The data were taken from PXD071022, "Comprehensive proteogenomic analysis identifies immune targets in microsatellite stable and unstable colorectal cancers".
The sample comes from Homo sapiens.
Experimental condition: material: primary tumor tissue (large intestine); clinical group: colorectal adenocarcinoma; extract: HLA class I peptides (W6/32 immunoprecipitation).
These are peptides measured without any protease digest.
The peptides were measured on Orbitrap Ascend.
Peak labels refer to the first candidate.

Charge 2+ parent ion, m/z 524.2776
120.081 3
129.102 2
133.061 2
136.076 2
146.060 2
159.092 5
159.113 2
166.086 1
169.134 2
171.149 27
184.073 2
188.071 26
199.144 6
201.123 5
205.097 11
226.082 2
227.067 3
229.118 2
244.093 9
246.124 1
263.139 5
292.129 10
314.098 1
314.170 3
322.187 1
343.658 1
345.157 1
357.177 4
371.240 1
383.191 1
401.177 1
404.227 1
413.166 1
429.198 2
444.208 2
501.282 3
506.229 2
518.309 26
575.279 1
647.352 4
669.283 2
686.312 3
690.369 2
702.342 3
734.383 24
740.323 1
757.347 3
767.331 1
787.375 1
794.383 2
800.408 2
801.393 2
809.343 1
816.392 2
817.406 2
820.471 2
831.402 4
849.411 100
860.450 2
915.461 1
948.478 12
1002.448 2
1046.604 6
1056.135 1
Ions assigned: imm. F at 120.081, y1 at 166.086, a2 at 171.149, b2 at 199.144, b3 at 314.170, y2 at 322.187, b4-H2O at 383.191, y3-NH3 at 404.227, y4-NH3 at 501.282, y4 at 518.309, y5 at 647.352, y6 at 734.383, y7-H2O at 831.402, y7 at 849.411, y8 at 948.478
Top candidate: VVDSEPVRF
Est. probability: 0.99
PTMs: none
Calculated mass: 1046.5397 Da
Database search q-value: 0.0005
Protein match: Nexilin (NEXN, Q0ZGT2)
Protein's organism: Homo sapiens
Stretches of unproven order: P6-V7
Another precursor seems to contribute: DQISNQASW [z=2] - y1 at 205.097, b2 at 244.093, y2 at 292.129, b3 at 357.177, b4 at 444.208, b6 at 686.312, b7 at 757.347